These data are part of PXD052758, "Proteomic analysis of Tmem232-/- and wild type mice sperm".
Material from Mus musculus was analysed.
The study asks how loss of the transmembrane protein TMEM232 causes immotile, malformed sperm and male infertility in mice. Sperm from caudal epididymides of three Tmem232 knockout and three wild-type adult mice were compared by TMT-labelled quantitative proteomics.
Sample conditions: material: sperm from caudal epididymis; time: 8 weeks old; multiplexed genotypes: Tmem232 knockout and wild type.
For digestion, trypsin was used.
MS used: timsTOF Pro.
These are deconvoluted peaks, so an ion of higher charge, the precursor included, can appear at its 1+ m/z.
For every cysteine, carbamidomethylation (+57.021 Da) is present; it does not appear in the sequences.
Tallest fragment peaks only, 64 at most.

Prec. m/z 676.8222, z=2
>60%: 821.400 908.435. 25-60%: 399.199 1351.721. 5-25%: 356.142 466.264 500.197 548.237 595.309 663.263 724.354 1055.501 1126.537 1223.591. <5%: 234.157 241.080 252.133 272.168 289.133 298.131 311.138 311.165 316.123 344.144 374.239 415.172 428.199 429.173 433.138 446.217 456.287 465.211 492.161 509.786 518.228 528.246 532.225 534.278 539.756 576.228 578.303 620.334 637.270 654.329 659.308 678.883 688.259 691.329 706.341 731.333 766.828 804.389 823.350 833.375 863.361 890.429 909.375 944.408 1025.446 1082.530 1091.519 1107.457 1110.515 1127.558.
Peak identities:
ion	m/z
int PEE	356.142
y4	466.264
int PEEGY	576.228
y5	595.309
y6-H2O	706.341
y6	724.354
y7	821.400
y8-H2O	890.429
y8	908.435
b9	944.408
y9	1055.501
b10	1107.457
y10	1126.537
y11	1223.591
Candidate: EPAFSPEEGYVK
Confidence: 99%
Theoretical neutral mass: 1351.6296 Da
Intensity explained: 57%
Organism: Mus musculus
Order not fixed by the main ion series: V11-K12